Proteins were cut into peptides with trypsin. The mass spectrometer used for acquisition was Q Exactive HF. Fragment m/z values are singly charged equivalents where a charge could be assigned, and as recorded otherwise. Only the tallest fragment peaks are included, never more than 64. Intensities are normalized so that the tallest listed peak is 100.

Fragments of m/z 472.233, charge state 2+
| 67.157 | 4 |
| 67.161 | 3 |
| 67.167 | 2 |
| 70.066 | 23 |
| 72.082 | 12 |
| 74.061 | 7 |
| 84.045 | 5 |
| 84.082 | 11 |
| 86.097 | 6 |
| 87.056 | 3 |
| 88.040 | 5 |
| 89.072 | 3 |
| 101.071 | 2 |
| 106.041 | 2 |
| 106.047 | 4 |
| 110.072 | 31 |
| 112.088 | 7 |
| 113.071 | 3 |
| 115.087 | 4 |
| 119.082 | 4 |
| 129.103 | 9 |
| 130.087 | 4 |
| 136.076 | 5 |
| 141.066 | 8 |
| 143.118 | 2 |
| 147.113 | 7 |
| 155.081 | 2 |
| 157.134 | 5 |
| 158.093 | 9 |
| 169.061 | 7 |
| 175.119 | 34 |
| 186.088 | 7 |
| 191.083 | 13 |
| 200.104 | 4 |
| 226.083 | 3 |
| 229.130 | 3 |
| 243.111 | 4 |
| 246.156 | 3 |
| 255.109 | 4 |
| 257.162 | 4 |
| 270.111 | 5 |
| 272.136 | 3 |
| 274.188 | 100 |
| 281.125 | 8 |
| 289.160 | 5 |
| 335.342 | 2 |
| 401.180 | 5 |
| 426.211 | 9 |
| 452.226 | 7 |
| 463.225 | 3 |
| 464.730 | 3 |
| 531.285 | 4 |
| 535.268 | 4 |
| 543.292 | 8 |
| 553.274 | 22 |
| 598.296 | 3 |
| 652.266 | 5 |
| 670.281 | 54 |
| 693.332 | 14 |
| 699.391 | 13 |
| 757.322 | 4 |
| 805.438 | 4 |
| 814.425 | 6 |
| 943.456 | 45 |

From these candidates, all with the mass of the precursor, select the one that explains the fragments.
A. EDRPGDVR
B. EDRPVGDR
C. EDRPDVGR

Candidate A, EDRPGDVR. b and y ions that find a matching peak: 7 for A, 5 for B and 5 for C.

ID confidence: near certain, 98%
Matched peaks: 70.066 (imm. P), 72.082 (imm. V), 84.045 (imm. E-H2O), 88.040 (imm. D), 112.088 (imm. R-NH3), 155.081 (int. PG), 158.093 (y1-NH3), 175.119 (y1), 257.162 (y2-NH3), 270.111 (int. PGD), 272.136 (int. DR), 274.188 (y2), 401.180 (b3), 426.211 (int. DRPG), 463.225 (prec-H2O++), 543.292 (y5), 652.266 (b6-H2O), 670.281 (b6), 699.391 (y6), 814.425 (y7), 943.456 (prec)